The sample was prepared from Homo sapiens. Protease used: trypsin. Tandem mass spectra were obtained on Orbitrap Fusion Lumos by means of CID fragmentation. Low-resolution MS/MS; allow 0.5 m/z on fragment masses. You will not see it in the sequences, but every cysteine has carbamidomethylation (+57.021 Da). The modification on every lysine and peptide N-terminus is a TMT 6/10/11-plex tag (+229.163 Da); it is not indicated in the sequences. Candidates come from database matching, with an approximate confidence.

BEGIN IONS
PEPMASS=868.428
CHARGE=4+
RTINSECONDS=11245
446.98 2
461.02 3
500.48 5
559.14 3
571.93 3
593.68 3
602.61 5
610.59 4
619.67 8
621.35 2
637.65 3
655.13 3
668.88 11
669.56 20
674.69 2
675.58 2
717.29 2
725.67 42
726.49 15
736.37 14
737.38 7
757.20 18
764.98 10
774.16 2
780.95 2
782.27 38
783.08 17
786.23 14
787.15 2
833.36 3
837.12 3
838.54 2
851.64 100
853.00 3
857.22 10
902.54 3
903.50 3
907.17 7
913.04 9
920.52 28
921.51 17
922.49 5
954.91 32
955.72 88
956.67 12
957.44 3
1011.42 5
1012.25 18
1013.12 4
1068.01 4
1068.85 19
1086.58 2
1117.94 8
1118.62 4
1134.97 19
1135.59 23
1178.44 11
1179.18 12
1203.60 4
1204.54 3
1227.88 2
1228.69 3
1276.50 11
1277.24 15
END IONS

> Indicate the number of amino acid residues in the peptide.
It has 24 residues.

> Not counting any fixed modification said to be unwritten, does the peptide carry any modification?
The answer is no.

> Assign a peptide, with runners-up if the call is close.
#1 EVYDPSPVSPFICYYDDKYEIQER, very strong, 99%

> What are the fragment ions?
621.35 = b3, 736.37 = b4, 737.38 = b4 iso1, 780.95 = b12^2, 833.36 = b5, 902.54 = b6-18, 920.52 = b6, 921.51 = b6 iso1, 955.72 = y12^2, 1012.25 = y13^2, 1134.97 = y15^2, 1178.44 = y16^2, 1203.60 = b9, 1204.54 = b9 iso1, 1227.88 = y17^2, 1276.50 = y18^2

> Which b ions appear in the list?
b3, b4, b5, b6, b9 and b12.

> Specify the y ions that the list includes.
y12, y13, y15, y16, y17 and y18.

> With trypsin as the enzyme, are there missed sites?
1 missed, following K18.

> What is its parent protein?
Zinc finger CCHC domain-containing protein 7 (ZCCHC7, Q8N3Z6), residues 367 to 390.